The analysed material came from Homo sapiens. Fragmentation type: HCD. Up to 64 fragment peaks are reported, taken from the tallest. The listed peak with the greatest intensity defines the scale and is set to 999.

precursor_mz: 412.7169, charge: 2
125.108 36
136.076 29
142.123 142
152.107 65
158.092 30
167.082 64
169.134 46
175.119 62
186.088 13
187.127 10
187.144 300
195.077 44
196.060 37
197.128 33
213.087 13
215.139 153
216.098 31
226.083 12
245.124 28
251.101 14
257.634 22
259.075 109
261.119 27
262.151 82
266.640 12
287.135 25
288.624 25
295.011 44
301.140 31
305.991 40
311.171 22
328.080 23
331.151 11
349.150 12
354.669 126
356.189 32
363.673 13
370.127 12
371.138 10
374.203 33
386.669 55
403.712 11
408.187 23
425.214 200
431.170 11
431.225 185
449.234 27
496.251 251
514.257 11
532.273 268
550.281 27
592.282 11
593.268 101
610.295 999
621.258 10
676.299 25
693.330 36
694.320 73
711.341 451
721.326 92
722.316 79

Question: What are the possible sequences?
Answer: LTNAYSR
Est. probability: 0.99
Other candidates: none found

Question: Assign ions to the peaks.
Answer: 136.076 is imm(Y), 158.092 is y1-NH3, 175.119 is y1, 186.088 is internal NA, 187.144 is a2, 197.128 is b2-H2O, 215.139 is b2, 216.098 is internal TN, 245.124 is y2-NH3, 251.101 is internal YS, 262.151 is y2, 287.135 is internal TNA, 311.171 is b3-H2O, 349.150 is internal NAY, 403.712 is prec-H2O²⁺, 408.187 is y3-NH3, 425.214 is y3, 496.251 is y4, 592.282 is y5-H2O, 593.268 is y5-NH3, 610.295 is y5, 693.330 is y6-H2O, 694.320 is y6-NH3, 711.341 is y6

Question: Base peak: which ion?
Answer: It is y5 at m/z 610.295: the last 5 residues (NAYSR), charge 1+.

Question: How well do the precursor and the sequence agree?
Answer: Computed m/z 412.7167, giving +0.5 ppm error.

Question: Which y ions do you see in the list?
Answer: y1, y2, y3, y4, y5 and y6.